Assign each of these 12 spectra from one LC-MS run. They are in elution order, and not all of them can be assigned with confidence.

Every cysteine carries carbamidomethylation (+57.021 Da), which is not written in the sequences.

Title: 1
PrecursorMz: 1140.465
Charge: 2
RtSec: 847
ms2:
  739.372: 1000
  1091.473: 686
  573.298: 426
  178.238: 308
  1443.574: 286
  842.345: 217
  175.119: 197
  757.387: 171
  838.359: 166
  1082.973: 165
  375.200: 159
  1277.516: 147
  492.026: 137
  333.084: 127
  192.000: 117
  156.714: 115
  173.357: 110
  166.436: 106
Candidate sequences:
1) VASAESCHSEQQEPS[+79.9663]PTAER (confidence 90%)
Assignments: y1 at 175.119 | y3 at 375.200 | y5 at 573.298 | b8 at 842.345 | b13 at 1443.574 | y7-H3PO4 at 739.372 | prec-H3PO4++ at 1091.473

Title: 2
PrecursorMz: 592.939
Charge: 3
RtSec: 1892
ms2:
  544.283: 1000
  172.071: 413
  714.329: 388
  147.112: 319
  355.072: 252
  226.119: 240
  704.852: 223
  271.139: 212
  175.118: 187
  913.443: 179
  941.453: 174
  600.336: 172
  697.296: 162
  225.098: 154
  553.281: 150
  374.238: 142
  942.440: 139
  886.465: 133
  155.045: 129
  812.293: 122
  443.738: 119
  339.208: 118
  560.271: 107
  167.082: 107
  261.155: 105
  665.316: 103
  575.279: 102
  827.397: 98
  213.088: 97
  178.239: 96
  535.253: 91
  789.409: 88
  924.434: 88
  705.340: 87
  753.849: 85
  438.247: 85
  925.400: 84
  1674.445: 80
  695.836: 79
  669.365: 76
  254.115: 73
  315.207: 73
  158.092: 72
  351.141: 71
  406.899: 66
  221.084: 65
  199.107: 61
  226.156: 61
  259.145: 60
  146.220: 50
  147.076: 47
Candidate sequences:
1) GNVLASHSPM[+15.9949]S[+79.9663]PENIK (confidence 95%)
Assignments: y1 at 147.112 | y3 at 374.238 | y5 at 600.336 | y12++ at 697.296 | b2 at 172.071 | b3 at 271.139 | y8-H3PO4 at 913.443 | y13-H3PO4++ at 704.852 | b2-NH3 at 155.045 | b3-NH3 at 254.115 | prec-H3PO4+++ at 560.271

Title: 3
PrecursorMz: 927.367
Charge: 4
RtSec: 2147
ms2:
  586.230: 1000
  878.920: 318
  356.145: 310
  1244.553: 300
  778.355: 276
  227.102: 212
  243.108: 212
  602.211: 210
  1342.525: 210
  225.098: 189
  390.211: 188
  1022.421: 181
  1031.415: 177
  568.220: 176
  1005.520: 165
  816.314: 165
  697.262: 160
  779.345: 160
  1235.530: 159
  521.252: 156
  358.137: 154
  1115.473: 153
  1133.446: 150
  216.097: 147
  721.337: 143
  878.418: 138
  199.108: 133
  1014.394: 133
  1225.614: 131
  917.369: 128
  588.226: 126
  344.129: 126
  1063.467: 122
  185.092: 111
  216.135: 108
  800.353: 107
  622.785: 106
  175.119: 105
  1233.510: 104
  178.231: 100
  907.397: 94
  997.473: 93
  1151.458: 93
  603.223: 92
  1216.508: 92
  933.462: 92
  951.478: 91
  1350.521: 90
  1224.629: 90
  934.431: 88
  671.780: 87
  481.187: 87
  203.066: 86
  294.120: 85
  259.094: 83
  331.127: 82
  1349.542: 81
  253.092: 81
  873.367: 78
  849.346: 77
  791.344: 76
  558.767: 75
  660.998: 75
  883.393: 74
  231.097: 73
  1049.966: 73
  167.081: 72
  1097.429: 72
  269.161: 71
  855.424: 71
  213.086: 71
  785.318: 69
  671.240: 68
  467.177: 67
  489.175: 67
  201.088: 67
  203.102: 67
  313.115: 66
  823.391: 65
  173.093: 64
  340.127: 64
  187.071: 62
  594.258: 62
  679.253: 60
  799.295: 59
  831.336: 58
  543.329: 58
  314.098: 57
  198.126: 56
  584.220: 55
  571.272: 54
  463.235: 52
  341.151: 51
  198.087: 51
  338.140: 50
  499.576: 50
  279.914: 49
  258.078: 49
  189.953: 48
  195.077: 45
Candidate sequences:
1) SKAQKENS[+79.9663]MEEPEEMDSQDAETTNTTEPMDHS (confidence 85%)
Assignments: y2 at 243.108 | y3 at 358.137 | y4 at 489.175 | y5 at 586.230 | y7 at 816.314 | y8 at 917.369 | y9 at 1031.415 | y11 at 1233.510 | b2 at 216.135 | b5 at 543.329 | b11 at 1342.525 | b11++ at 671.780 | b14++ at 849.346 | y2-H2O at 225.098 | y3-H2O at 340.127 | y5-H2O at 568.220 | y6-H2O at 697.262 | y9-NH3 at 1014.394 | y16-H2O++ at 873.367 | b2-H2O at 198.126 | b2-NH3 at 199.108 | b3-H2O at 269.161 | b8-H3PO4 at 855.424 | b11-H3PO4 at 1244.553 | b11-H3PO4++ at 622.785 | b14-H3PO4++ at 800.353 | DSQ-H2O internal at 313.115 | DSQ internal at 331.127 | PMD internal at 344.129 | EEP internal at 356.145 | PMDH internal at 481.187 | PEEMD internal at 602.211

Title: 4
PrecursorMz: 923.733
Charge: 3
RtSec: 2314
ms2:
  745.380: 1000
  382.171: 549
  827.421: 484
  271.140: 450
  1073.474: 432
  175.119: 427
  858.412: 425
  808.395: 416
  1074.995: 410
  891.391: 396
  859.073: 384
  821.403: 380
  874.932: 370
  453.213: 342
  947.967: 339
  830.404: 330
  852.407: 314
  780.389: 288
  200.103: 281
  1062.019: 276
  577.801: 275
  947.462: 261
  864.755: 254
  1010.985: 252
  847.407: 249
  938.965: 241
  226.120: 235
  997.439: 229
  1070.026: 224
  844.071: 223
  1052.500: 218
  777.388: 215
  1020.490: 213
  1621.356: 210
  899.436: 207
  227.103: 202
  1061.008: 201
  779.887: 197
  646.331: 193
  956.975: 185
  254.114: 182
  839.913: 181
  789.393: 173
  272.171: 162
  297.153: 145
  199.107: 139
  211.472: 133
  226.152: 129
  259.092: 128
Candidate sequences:
1) [-17.0265]-QAAQATGS[+79.9663]PHTS[+79.9663]PTHGGGRPMPMPVR (confidence 80%)
2) [-17.0265]-QAAQAT[+79.9663]GSPHTS[+79.9663]PTHGGGRPMPMPVR (confidence 5%)
The doubt is over which residue is modified.
Assignments for the leading candidate: y1 at 175.119 | y7 at 827.421 | y11++ at 577.801 | y12++ at 646.331 | y14++ at 745.380 | b3 at 254.114 | b4 at 382.171 | b5 at 453.213 | y15-H3PO4++ at 779.887 | y16-H3PO4++ at 830.404 | y18-H3PO4++ at 947.462 | a3 at 226.120 | AAQ internal at 271.140 | y15-H3PO4++ isotope at 780.389 | y18-H3PO4++ isotope at 947.967

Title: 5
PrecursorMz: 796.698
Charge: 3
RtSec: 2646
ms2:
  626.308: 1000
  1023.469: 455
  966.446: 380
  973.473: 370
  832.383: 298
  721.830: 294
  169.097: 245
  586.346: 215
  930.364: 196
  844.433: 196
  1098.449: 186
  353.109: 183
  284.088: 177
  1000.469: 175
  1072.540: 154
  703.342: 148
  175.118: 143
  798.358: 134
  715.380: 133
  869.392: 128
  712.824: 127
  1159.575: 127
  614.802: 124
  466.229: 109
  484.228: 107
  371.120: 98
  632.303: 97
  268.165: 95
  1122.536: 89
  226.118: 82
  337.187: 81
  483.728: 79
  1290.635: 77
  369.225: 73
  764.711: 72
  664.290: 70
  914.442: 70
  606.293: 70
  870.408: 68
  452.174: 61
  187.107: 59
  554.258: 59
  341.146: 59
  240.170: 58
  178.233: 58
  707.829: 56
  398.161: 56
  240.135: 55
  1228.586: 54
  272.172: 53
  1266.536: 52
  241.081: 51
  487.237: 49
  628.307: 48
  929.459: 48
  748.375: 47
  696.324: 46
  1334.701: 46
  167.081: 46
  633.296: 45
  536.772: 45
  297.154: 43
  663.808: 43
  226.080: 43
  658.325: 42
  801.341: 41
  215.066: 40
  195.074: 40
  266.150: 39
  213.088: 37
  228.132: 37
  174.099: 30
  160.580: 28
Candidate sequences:
1) APES[+79.9663]PPAAEPAPAVGPAGDPCPPR (confidence 99%)
Assignments: y1 at 175.118 | y2 at 272.172 | y3 at 369.225 | y5 at 626.308 | y7 at 798.358 | y8 at 869.392 | y9 at 966.446 | y9++ at 483.728 | y10 at 1023.469 | y11 at 1122.536 | y13 at 1290.635 | b2 at 169.097 | b9 at 930.364 | b11 at 1098.449 | b13 at 1266.536 | b7-H3PO4 at 632.303 | b8-H3PO4 at 703.342 | b9-H3PO4 at 832.383 | b11-H3PO4 at 1000.469 | DP internal at 213.088 | GPA internal at 226.118 | AVG internal at 228.132 | PAA internal at 240.135 | PPA internal at 266.150 | PAV internal at 268.165 | PPAA internal at 337.187 | PAGD internal at 341.146 | PPAAE internal at 466.229

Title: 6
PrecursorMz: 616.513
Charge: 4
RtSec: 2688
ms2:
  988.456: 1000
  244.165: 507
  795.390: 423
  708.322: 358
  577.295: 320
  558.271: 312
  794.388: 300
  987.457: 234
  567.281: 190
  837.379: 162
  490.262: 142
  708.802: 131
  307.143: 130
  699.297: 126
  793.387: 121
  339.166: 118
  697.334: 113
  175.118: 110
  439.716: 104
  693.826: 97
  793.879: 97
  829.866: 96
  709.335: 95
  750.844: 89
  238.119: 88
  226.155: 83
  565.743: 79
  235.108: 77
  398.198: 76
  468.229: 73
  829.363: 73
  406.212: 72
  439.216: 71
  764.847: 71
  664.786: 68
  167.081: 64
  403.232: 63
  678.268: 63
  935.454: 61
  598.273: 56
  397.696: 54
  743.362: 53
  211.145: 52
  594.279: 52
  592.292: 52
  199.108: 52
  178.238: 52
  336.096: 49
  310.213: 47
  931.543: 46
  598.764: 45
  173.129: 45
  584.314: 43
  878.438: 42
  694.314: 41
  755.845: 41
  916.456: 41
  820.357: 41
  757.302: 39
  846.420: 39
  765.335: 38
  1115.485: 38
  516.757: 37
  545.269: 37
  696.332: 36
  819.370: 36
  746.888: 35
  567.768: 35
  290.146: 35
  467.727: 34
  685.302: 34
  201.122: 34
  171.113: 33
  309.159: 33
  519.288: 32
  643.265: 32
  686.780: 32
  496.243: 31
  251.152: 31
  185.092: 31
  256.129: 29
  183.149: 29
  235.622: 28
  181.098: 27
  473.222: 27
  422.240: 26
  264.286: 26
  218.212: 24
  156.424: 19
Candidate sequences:
1) AS[+79.9663]PALGSGHHDGSGDSLEMSSLDR (confidence 80%)
2) ASPALGSGHHDGS[+79.9663]GDSLEMSSLDR (confidence 10%)
3) ASPALGS[+79.9663]GHHDGSGDSLEMSSLDR (confidence 5%)
The doubt is over which residue is modified.
Assignments for the leading candidate: y1 at 175.118 | y2 at 290.146 | y3 at 403.232 | y4 at 490.262 | y5 at 577.295 | y7 at 837.379 | b3 at 336.096 | y7-H2O at 819.370 | y7-NH3 at 820.357 | b3-H3PO4 at 238.119 | b4-H3PO4 at 309.159 | b5-H3PO4 at 422.240 | b15-H3PO4++ at 664.786 | b17-H3PO4++ at 764.847 | b18-H3PO4++ at 829.363 | b18-H3PO4++ isotope at 829.866

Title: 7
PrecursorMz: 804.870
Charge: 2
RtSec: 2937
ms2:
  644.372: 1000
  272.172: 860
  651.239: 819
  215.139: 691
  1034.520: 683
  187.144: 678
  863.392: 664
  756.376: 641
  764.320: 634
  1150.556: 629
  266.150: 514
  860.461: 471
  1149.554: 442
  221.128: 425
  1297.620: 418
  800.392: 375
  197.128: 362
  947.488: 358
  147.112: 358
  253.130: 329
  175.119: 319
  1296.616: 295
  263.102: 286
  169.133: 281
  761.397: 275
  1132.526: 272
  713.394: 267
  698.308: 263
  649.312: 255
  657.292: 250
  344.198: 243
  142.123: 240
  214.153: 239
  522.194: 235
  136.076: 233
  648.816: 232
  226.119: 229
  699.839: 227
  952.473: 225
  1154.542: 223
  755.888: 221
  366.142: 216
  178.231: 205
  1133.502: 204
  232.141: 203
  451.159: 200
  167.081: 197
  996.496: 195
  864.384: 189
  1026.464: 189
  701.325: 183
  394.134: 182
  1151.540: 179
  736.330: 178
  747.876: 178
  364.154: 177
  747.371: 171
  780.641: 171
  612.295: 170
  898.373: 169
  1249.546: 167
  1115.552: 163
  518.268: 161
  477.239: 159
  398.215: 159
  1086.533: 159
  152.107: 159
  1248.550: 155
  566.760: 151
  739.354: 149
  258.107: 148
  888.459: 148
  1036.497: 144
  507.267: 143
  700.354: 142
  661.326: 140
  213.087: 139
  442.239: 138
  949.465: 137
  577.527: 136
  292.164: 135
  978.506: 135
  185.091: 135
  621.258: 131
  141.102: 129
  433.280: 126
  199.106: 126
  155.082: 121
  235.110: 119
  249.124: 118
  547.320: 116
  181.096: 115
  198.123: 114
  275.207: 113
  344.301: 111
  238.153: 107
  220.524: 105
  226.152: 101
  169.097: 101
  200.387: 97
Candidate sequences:
1) LTFDSSFS[+79.9663]PNTGKK (confidence 99%)
Assignments: y1 at 147.112 | y2 at 275.207 | y4 at 433.280 | y5 at 547.320 | y6 at 644.372 | y10 at 1132.526 | y10++ at 566.760 | b2 at 215.139 | b4 at 477.239 | y7-H3PO4 at 713.394 | y8-H3PO4 at 860.461 | y9-H3PO4 at 947.488 | y10-H3PO4 at 1034.520 | y11-H3PO4 at 1149.554 | y12-H3PO4 at 1296.616 | y12-H3PO4++ at 648.816 | b2-H2O at 197.128 | b3-H2O at 344.198 | a2 at 187.144 | prec-H3PO4++ at 755.888 | TFD internal at 364.154 | y12-H3PO4++ isotope at 649.312 | y11-H3PO4 isotope at 1150.556 | y12-H3PO4 isotope at 1297.620

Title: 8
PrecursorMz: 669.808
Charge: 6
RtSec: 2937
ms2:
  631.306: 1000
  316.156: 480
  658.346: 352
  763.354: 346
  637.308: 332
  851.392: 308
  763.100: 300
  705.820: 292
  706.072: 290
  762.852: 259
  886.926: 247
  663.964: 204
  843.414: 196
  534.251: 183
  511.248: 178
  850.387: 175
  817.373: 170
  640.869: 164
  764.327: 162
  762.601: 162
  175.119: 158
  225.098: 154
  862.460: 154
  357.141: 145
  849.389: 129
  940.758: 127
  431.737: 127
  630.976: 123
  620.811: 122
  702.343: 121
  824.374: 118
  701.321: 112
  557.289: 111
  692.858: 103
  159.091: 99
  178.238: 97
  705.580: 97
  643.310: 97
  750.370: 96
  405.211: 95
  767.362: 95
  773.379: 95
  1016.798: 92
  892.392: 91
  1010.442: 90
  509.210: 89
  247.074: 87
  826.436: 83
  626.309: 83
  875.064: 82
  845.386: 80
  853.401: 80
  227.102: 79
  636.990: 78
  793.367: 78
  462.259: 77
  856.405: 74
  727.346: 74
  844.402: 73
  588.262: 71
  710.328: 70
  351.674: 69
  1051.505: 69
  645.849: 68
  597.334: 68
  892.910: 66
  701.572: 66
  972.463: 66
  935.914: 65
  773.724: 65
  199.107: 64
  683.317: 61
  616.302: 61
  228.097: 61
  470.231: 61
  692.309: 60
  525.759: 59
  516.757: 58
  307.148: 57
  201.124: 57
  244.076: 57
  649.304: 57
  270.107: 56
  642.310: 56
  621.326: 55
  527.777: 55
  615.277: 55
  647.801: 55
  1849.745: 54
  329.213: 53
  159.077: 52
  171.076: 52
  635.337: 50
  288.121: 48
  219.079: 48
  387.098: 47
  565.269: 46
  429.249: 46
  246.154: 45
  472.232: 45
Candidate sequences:
1) [+42.0106]-AGYLSPAAYMYVEEQEY[+79.9663]LQAYEDVLERYKDER (confidence 25%)
2) [+42.0106]-AGYLSPAAYMY[+79.9663]VEEQEYLQAYEDVLERYKDER (confidence 15%)
3) [+42.0106]-AGYLSPAAY[+79.9663]MYVEEQEYLQAYEDVLERYKDER (confidence 15%)
The doubt is over which residue is modified.
Assignments for the leading candidate: y1 at 175.119 | y13++ at 843.414 | b2 at 171.076 | b5 at 534.251 | b6 at 631.306 | b7 at 702.343 | b8 at 773.379

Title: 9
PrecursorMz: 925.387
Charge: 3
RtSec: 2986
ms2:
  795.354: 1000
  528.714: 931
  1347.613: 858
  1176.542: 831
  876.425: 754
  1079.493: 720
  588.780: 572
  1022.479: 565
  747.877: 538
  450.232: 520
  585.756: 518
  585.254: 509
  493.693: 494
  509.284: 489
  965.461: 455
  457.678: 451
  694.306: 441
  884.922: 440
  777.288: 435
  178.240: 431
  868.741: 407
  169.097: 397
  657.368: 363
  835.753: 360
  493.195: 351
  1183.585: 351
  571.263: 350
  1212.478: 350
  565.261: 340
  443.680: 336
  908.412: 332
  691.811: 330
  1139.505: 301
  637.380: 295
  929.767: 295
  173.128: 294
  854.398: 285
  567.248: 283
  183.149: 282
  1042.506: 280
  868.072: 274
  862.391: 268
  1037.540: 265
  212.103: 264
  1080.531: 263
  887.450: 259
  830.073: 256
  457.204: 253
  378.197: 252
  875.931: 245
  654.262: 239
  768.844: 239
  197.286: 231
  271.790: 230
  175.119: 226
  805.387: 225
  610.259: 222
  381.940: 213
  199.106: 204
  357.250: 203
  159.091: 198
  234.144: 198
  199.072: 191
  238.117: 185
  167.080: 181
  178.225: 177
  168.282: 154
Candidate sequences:
1) SLSCHS[+79.9663]VGSMDSVGGGPGGGLTEDSSTR (confidence 30%)
2) S[+79.9663]LSCHSVGSMDSVGGGPGGGLTEDSSTR (confidence 20%)
3) SLSCHSVGS[+79.9663]MDSVGGGPGGGLTEDSSTR (confidence 20%)
4) SLS[+79.9663]CHSVGSMDSVGGGPGGGLTEDSSTR (confidence 15%)
The doubt is over which residue is modified.
Assignments for the leading candidate: y1 at 175.119 | y4 at 450.232 | y5 at 565.261 | y6 at 694.306 | y7 at 795.354 | y9 at 965.461 | y10 at 1022.479 | y11 at 1079.493 | y12 at 1176.542 | y12++ at 588.780 | y15 at 1347.613 | b5 at 585.254 | b6-H3PO4 at 654.262 | a2 at 173.128 | GGP internal at 212.103

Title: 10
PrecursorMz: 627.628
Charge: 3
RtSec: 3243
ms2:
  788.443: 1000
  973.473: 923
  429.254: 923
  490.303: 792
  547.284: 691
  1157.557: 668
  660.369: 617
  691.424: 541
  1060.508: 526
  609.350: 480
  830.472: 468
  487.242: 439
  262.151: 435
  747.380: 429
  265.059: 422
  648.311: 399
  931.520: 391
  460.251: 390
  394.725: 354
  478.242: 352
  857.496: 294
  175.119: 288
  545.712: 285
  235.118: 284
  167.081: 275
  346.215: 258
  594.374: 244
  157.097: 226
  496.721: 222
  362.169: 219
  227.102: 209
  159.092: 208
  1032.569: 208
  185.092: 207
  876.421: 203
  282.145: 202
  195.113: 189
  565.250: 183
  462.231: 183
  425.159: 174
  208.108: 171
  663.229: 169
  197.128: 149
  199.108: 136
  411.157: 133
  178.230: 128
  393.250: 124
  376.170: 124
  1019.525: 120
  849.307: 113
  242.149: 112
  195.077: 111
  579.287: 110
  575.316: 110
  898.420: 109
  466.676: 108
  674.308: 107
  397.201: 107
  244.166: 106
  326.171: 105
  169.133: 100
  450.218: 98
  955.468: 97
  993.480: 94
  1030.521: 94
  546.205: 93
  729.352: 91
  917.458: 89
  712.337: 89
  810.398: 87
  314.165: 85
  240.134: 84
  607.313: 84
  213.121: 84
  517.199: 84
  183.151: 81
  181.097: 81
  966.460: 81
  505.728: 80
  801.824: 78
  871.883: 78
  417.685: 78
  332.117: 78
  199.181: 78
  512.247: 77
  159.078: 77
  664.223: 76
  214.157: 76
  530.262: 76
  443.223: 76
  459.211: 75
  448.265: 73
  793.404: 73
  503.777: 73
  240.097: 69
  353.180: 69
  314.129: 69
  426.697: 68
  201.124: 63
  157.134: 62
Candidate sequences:
1) RS[+79.9663]SHDWTTGLLSPSTR (confidence 50%)
2) RSS[+79.9663]HDWTTGLLSPSTR (confidence 45%)
The doubt is over which residue is modified.
Assignments for the leading candidate: y1 at 175.119 | y4 at 460.251 | y5 at 547.284 | y6 at 660.369 | y8 at 830.472 | y9 at 931.520 | y10 at 1032.569 | b5 at 663.229 | b5++ at 332.117 | b6 at 849.307 | b6++ at 425.159 | y4-NH3 at 443.223 | y5-NH3 at 530.262 | b4-H3PO4 at 450.218 | b5-H3PO4 at 565.250 | b6-H3PO4++ at 376.170 | b7-H3PO4++ at 426.697 | b7-H2O++ at 466.676 | b8-H2O++ at 517.199 | b9-H3PO4++ at 505.728 | b9-H2O++ at 545.712 | b9-NH3++ at 546.205 | imm(W) at 159.092

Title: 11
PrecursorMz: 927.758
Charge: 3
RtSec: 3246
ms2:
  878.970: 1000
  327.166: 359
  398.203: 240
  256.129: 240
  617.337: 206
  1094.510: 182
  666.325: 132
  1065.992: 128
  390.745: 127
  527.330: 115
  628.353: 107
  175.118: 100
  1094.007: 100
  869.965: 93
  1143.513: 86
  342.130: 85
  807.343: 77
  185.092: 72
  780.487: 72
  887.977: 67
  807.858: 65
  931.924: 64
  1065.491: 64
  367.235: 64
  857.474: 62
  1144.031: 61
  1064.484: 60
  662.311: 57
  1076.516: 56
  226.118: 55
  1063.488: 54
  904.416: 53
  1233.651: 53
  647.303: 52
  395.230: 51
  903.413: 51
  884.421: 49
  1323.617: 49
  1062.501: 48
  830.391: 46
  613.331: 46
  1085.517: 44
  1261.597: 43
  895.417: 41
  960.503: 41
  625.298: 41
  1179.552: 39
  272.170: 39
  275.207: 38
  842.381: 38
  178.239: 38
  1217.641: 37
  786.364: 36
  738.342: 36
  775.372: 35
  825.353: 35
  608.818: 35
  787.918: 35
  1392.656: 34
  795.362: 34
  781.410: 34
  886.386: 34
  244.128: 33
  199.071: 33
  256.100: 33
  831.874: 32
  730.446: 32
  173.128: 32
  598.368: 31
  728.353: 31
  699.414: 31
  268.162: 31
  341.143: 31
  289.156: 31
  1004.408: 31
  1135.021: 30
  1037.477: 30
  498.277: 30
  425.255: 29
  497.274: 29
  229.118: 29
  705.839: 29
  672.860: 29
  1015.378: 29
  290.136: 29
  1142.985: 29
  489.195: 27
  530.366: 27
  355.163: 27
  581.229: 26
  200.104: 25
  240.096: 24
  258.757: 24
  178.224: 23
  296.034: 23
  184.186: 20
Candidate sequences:
1) [+42.0106]-AAAAAVGPGLGSGPGDS[+79.9663]PEGPEADAPERR (confidence 50%)
2) [+42.0106]-AAAAAVGPGLGS[+79.9663]GPGDSPEGPEADAPERR (confidence 40%)
The doubt is over which residue is modified.
Assignments for the leading candidate: y1 at 175.118 | y5 at 628.353 | y12 at 1323.617 | y12++ at 662.311 | y23++ at 1142.985 | b2 at 185.092 | b3 at 256.129 | b4 at 327.166 | b5 at 398.203 | b6 at 497.274 | y13-H3PO4 at 1392.656 | y18-H3PO4++ at 903.413 | y19-H3PO4++ at 931.924 | y22-H3PO4++ at 1065.491 | y23-H3PO4++ at 1094.007 | GPEA internal at 355.163 | y22-H3PO4++ isotope at 1065.992 | y23-H3PO4++ isotope at 1094.510

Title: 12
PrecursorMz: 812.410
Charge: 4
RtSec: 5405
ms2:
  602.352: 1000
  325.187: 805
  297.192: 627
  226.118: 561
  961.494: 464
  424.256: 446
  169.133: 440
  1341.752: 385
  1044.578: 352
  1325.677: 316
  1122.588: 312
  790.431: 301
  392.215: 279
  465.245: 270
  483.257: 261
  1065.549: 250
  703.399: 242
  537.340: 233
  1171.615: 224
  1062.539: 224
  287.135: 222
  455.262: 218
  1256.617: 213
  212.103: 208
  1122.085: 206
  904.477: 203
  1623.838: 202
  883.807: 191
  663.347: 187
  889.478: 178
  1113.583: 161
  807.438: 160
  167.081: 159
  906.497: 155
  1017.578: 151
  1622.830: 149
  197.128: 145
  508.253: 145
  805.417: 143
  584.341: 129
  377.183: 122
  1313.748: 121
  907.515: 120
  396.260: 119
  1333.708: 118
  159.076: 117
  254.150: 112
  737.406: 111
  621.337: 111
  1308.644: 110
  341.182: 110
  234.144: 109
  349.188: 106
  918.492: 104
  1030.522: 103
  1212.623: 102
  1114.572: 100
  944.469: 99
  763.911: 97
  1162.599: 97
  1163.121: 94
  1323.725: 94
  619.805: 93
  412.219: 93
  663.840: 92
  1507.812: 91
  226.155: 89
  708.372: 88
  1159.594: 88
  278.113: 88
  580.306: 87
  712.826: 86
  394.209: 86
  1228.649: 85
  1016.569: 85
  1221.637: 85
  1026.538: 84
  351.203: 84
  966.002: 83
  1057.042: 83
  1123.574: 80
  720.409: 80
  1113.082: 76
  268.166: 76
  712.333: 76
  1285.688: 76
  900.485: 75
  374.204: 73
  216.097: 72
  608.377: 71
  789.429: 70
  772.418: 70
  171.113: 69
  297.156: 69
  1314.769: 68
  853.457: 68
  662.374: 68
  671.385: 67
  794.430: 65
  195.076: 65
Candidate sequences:
1) ASAGPVPGAVVIAEGLHPSLPS[+79.9663]PTGNSTPLGTSK (confidence 90%)
Assignments: y2 at 234.144 | y4 at 392.215 | y6 at 602.352 | y7 at 703.399 | y8 at 790.431 | y9 at 904.477 | y10 at 961.494 | y11 at 1062.539 | y12 at 1159.594 | y14++ at 712.333 | b2 at 159.076 | b4 at 287.135 | b6 at 483.257 | b7 at 580.306 | b9 at 708.372 | b10 at 807.438 | b11 at 906.497 | b17++ at 763.911 | y4-H2O at 374.204 | y6-H2O at 584.341 | y8-H2O at 772.418 | y10-NH3 at 944.469 | y14-H3PO4 at 1325.677 | y14-H3PO4++ at 663.347 | y17-H3PO4 at 1622.830 | y22-H3PO4++ at 1065.549 | y23-H3PO4++ at 1122.085 | y24-H3PO4++ at 1171.615 | y28-H3PO4++ at 1333.708 | b3-H2O at 212.103 | b6-H2O at 465.245 | b10-H2O at 789.429 | a6 at 455.262 | SAG internal at 216.097 | AGP internal at 226.118 | GPV internal at 254.150 | PLG internal at 268.166 | AGPV internal at 325.187 | GPVP internal at 351.203 | PGAVV internal at 424.256 | PGAVVI internal at 537.340 | y23-H3PO4++ isotope at 1122.588 | y17-H3PO4 isotope at 1623.838

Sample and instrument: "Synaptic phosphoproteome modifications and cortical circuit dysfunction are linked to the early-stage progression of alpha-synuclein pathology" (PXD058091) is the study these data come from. Organism of origin: Mus musculus. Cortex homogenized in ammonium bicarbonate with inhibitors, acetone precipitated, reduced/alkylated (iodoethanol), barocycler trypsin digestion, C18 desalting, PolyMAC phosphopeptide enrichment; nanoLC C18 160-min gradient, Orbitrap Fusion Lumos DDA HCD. Sample details: strain: C57; material: sensorimotor cortex homogenate; treatment: alpha-synuclein preformed fibrils; time: 3 months post-injection; extract: phosphopeptide enrichment (PolyMAC). Proteins were digested with trypsin. Acquisition: HCD on Orbitrap Fusion Lumos.